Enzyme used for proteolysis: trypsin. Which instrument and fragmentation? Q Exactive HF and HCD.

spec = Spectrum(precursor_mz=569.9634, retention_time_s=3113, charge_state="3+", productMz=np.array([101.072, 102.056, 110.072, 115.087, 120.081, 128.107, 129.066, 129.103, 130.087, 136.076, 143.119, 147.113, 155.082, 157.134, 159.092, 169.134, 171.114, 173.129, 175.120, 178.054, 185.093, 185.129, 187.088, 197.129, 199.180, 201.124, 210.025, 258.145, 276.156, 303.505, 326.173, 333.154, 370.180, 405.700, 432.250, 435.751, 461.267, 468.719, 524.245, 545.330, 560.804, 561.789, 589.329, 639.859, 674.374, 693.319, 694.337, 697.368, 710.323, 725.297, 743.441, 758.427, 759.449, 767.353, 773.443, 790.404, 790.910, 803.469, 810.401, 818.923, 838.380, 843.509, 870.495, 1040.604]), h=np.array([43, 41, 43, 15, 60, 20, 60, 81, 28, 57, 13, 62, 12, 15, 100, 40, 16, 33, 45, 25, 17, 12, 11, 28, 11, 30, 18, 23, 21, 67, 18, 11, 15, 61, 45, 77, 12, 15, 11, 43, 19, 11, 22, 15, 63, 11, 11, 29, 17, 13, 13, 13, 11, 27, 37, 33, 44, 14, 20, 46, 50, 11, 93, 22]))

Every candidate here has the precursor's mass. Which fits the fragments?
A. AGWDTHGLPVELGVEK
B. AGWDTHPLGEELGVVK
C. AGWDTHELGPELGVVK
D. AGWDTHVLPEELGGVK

AGWDTHGLPVELGVEK (A). A count of matched b and y ions gives 17 for A, 10 for B, 9 for C and 9 for D.

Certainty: confident, 99%
Explained peaks:
159.092	immonium W
870.495	y(8)
129.103	y(1)-18
435.751	y(8)^2+
674.374	y(6)
147.113	y(1)
129.066	b(2)
838.380	b(8)
818.923	y(15)^2+
432.250	y(4)
790.910	y(14)^2+ M+1
101.072	a(2)
545.330	y(5)
110.072	immonium H
102.056	immonium E
169.134	PV-28 internal
773.443	y(7)
790.404	y(14)^2+
697.368	y(13)^2+
197.129	PV internal
130.087	y(1)-17
258.145	y(2)-18
1040.604	y(10)
589.329	y(11)^2+
276.156	y(2)
326.173	PVE internal
171.114	GL internal
639.859	y(12)^2+
725.297	b(7)
143.119	GL-28 internal